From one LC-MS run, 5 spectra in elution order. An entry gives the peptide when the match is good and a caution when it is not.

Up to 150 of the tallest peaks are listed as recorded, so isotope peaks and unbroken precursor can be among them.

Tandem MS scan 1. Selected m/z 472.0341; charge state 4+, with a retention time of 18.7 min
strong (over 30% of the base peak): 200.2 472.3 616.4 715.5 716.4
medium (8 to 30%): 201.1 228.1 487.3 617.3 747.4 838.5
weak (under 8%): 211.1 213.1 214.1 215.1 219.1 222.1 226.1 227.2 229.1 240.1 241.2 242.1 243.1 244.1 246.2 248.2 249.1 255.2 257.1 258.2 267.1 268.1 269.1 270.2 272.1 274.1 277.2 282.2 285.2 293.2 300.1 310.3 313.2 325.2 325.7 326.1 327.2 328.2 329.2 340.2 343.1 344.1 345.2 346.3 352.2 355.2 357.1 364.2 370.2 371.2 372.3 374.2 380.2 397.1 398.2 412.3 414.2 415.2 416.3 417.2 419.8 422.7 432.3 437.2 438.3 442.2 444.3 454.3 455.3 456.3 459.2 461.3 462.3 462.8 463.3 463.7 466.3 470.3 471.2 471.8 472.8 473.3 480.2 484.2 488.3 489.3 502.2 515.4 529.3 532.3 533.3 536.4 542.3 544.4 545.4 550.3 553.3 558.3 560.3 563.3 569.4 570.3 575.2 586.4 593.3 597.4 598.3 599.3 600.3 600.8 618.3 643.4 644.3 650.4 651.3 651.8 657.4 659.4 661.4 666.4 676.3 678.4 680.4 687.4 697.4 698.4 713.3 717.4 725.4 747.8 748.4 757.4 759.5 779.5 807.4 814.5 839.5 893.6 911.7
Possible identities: {"LAEKKQFEPVEIKVVK": 0.95}
Annotated peaks: 246.2 is y2+, 345.2 is y3+, 586.4 is y5+, 715.5 is y6+, 814.5 is y7+, 442.2 is b4+, 570.3 is b5+, 228.1 is y2-H2O+, 716.4 is y6+ 13C

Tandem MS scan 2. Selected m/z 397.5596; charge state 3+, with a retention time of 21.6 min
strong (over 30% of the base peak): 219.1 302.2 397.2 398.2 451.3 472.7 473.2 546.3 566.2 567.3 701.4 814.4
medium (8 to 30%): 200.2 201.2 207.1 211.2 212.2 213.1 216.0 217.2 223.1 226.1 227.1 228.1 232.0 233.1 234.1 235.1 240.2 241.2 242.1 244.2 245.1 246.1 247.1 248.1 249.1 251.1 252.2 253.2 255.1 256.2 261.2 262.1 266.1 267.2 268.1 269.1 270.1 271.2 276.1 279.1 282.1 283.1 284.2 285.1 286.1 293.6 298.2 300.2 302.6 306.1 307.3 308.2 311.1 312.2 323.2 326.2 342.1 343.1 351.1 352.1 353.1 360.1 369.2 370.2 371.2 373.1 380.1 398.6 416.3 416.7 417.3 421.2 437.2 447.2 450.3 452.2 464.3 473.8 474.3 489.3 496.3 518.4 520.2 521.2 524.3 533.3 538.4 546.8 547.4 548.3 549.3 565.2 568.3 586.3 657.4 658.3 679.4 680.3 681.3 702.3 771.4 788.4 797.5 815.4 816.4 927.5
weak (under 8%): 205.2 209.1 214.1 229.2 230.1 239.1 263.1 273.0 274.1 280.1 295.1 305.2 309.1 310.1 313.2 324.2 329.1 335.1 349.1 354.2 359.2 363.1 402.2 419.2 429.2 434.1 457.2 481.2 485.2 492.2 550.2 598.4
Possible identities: {"VFLLDRGNTR": 0.90}
Annotated peaks: 276.1 is y2+, 447.2 is y4+, 302.2 is y5++, 416.3 is y7++, 472.7 is y8++, 546.3 is y9++, 247.1 is b2+, 219.1 is a2+

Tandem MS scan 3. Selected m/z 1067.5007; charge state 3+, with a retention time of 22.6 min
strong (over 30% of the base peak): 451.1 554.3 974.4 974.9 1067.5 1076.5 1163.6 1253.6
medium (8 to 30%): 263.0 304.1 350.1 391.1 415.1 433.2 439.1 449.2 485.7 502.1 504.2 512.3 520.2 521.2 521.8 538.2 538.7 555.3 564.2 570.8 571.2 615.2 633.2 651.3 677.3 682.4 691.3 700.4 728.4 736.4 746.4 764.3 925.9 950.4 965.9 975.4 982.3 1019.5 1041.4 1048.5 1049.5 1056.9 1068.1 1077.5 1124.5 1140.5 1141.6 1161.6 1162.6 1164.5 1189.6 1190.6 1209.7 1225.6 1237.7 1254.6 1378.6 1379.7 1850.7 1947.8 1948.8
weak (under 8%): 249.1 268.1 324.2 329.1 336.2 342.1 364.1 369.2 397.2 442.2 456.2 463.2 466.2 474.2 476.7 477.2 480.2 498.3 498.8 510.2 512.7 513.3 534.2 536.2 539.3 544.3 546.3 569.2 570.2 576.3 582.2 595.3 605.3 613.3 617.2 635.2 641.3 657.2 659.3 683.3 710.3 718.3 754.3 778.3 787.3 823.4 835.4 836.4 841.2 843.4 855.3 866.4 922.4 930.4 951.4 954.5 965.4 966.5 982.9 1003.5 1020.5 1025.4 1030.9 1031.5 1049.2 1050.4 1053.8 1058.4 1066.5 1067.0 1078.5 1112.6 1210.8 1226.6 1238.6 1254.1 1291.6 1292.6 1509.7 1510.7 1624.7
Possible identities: {"AHREM(ox)LESAVLPPEDMSQSGPSGSHPQGPR": 0.98}
Annotated peaks: 329.1 is y3+, 554.3 is y5+, 691.3 is y6+, 778.3 is y7+, 835.4 is y8+, 922.4 is y9+, 1019.5 is y10+, 510.2 is y10++, 1076.5 is y11+, 1163.6 is y12+, 582.2 is y12++, 1291.6 is y13+, 1378.6 is y14+, 1509.7 is y15+, 1624.7 is y16+, 1850.7 is y18+, 925.9 is y18++, 1947.8 is y19+, 974.4 is y19++, 1031.5 is y20++, 641.3 is b5+, 754.3 is b6+, 442.2 is b7++, 485.7 is b8++, 1041.4 is b9+, 521.2 is b9++, 1140.5 is b10+, 570.8 is b10++, 1253.6 is b11+, 439.1 is y4-H2O+, 477.2 is b4-NH3+, 736.4 is b6-H2O+, 866.4 is b7-NH3+, 466.2 is a4+, 613.3 is a5+, 1112.6 is a10+, 555.3 is y5+ 13C, 1020.5 is y10+ 13C, 1077.5 is y11+ 13C, 1141.6 is b10+ 13C, 1164.5 is y12+ 13C, 1292.6 is y13+ 13C, 1379.7 is y14+ 13C, 1510.7 is y15+ 13C, 1948.8 is y19+ 13C

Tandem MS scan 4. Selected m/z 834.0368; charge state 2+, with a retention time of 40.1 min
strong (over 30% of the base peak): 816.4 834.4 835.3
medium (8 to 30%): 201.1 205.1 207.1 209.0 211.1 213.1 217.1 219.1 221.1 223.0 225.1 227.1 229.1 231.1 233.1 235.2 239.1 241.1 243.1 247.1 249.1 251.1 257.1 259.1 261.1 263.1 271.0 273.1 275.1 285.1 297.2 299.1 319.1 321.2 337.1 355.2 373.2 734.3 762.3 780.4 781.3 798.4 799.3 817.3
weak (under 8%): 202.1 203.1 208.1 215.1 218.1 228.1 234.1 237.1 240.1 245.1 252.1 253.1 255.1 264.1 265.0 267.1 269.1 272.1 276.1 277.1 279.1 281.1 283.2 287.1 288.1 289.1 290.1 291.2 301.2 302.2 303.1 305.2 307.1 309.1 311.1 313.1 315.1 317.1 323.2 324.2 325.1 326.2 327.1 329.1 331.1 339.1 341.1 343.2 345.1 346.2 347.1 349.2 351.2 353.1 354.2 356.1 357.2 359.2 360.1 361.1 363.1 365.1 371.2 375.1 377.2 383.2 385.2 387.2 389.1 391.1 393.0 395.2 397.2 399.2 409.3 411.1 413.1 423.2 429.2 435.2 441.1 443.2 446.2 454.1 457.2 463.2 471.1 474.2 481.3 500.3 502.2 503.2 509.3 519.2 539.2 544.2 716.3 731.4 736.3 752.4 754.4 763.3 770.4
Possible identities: no peptide assigned

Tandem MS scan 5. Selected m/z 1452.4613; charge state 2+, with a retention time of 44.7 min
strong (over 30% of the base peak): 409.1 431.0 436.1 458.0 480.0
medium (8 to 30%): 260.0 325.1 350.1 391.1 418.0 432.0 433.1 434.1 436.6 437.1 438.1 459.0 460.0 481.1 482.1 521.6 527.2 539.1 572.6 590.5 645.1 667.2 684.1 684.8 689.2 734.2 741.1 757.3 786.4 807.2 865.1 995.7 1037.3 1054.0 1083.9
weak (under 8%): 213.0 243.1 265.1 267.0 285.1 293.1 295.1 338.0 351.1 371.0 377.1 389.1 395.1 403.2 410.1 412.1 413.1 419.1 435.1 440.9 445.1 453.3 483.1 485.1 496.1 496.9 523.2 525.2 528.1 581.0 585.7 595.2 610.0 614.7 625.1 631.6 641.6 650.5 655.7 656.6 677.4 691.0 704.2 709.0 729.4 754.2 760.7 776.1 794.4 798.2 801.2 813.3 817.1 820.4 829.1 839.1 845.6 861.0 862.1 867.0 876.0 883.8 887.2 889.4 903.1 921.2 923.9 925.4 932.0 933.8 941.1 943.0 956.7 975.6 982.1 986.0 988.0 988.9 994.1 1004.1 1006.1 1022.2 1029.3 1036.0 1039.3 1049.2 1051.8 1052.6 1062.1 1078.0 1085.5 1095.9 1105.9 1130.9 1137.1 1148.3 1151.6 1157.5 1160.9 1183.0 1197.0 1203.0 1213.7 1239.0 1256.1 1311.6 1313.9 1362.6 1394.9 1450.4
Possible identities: no peptide assigned

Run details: The material is from Homo sapiens. Cleaved with trypsin. Precursors were fragmented using HCD; instrument: LTQ Orbitrap. Expect fragment mass errors of up to 0.5 m/z.